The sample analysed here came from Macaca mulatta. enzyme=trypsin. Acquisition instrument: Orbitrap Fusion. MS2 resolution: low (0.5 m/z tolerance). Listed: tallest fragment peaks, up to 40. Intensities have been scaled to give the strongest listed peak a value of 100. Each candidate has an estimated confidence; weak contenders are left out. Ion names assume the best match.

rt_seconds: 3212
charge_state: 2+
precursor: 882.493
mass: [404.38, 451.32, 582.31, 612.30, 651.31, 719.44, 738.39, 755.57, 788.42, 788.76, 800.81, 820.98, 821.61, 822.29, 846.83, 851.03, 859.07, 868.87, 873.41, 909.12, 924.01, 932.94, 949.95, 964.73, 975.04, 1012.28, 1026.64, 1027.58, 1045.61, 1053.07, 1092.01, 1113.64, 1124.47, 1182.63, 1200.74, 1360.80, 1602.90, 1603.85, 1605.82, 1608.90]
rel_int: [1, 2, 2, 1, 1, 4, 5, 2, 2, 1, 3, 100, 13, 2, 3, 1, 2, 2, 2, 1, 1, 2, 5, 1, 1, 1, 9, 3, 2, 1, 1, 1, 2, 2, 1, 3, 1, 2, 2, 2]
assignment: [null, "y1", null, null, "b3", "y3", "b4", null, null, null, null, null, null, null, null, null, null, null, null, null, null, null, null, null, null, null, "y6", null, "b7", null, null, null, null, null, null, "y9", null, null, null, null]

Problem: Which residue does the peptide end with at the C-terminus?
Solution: Lysine, symbol K.

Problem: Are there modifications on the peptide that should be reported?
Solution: Yes, report a TMTpro tag on the N-terminus, carbamidomethylation on C2 and a TMTpro tag on K10.

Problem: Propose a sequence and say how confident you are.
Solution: (tmtpro)-VC(cam)SSPPIHMK(tmtpro) (confidence 0.99)

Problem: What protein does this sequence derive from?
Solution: Receptor-type tyrosine-protein phosphatase gamma (PTPRG, F7EHH7), residues 345 to 354; it is shared, with other genes numbering 1.

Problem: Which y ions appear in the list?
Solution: y1, y3, y6 and y9.